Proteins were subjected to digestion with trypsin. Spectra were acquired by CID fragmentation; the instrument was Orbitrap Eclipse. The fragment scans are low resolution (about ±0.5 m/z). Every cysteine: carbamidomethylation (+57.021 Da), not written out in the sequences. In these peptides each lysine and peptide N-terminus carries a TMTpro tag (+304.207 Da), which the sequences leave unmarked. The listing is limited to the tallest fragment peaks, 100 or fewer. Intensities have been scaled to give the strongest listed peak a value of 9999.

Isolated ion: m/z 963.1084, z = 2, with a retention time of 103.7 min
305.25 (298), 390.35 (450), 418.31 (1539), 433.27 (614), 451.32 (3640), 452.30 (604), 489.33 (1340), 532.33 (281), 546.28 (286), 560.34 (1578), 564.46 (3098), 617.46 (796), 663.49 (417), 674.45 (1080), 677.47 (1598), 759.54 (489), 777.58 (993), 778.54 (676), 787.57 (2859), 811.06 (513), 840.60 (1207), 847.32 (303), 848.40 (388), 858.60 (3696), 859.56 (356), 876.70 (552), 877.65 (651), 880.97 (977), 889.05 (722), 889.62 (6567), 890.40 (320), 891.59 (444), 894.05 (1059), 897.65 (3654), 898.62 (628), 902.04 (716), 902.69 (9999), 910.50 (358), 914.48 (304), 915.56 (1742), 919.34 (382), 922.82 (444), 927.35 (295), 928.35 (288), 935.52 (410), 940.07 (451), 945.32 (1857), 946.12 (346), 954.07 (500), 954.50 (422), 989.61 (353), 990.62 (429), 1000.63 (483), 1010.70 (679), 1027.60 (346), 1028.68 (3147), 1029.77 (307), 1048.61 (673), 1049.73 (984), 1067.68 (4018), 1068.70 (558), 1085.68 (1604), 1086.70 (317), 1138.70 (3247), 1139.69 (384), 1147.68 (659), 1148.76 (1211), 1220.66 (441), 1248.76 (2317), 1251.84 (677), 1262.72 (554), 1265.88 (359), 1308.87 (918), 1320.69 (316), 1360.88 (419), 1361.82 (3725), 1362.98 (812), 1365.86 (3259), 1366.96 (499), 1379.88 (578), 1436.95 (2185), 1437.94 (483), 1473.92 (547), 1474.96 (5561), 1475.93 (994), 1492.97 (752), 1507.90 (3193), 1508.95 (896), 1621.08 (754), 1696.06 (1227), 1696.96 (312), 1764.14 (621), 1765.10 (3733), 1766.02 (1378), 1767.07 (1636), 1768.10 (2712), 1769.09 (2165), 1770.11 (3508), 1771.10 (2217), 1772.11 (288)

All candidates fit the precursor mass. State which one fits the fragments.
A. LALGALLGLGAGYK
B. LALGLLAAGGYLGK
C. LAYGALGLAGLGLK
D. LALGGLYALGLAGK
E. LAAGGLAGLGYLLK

E, peptide LAAGGLAGLGYLLK. The matched b and y ions number 6 for A, 8 for B, 8 for C, 6 for D and 26 for E.

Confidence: secure
Peak assignments: 390.35 a_1, 418.31 b_1, 433.27 y_1-H2O, 451.32 y_1, 452.30 y_1 iso1, 489.33 b_2, 532.33 a_3, 560.34 b_3, 564.46 y_2, 617.46 b_4, 674.45 b_5, 677.47 y_3, 759.54 a_6, 787.57 b_6, 840.60 y_4, 858.60 b_7, 859.56 b_7 iso1, 897.65 y_5, 898.62 y_5 iso1, 915.56 b_8, 1000.63 a_9, 1028.68 b_9, 1029.77 b_9 iso1, 1049.73 y_7-H2O, 1067.68 y_7, 1068.70 y_7 iso1, 1085.68 b_10, 1086.70 b_10 iso1, 1138.70 y_8, 1139.69 y_8 iso1, 1248.76 b_11, 1251.84 y_9, 1308.87 y_10, 1361.82 b_12, 1362.98 b_12 iso1, 1365.86 y_11, 1366.96 y_11 iso1, 1436.95 y_12, 1437.94 y_12 iso1, 1474.96 b_13, 1475.93 b_13 iso1, 1507.90 y_13, 1508.95 y_13 iso1